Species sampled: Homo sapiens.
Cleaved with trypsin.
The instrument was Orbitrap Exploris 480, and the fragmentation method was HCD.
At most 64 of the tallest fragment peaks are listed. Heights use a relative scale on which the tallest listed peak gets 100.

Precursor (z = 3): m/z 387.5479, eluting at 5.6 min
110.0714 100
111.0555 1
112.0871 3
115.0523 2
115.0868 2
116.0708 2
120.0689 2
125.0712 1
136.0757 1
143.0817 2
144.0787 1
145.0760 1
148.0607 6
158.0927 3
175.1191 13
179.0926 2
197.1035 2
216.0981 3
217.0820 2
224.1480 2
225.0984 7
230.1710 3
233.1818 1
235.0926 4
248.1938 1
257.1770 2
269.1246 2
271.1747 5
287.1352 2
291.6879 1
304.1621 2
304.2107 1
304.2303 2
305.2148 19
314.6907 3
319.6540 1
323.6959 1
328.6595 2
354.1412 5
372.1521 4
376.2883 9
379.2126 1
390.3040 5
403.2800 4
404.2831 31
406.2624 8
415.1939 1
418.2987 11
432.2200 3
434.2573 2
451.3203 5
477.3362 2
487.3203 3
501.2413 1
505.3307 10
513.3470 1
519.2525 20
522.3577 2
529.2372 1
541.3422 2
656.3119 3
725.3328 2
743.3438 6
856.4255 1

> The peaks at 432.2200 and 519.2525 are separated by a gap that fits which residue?
A residue mass of 87.0320, that of serine (S), matches the observed gap of 87.0325.

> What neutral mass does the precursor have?
The calculation (m/z − 1.00728) × 3 returns 1159.622 Da.

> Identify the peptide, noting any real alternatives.
[+304.2071]-LSHSQER, high

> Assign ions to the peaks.
Imm-H: 110.0714
Imm-R-NH3: 112.0871
y(1)-NH3: 158.0927
y(1): 175.1191
internal SH-CO: 197.1035
internal SQ: 216.0981
internal SH: 225.0984
y(2)-NH3: 287.1352
y(2): 304.1621
intact tag: 305.2148
y(5)-H2O²⁺: 319.6540
y(5)²⁺: 328.6595
a(1): 390.3040
y(3)-NH3: 415.1939
b(1): 418.2987
y(3): 432.2200
a(2): 477.3362
b(2)-H2O: 487.3203
y(4)-H2O: 501.2413
b(2): 505.3307
y(4): 519.2525
y(5): 656.3119
y(6)-H2O: 725.3328
y(6): 743.3438

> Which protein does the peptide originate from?
Nucleoprotein TPR (TPR, P12270), residues 61 to 67.

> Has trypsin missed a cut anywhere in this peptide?
Missed cleavages: none.

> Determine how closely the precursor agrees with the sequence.
The m/z should be 387.5496 in theory, so the error is -4.4 ppm.

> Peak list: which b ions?
b1 and b2.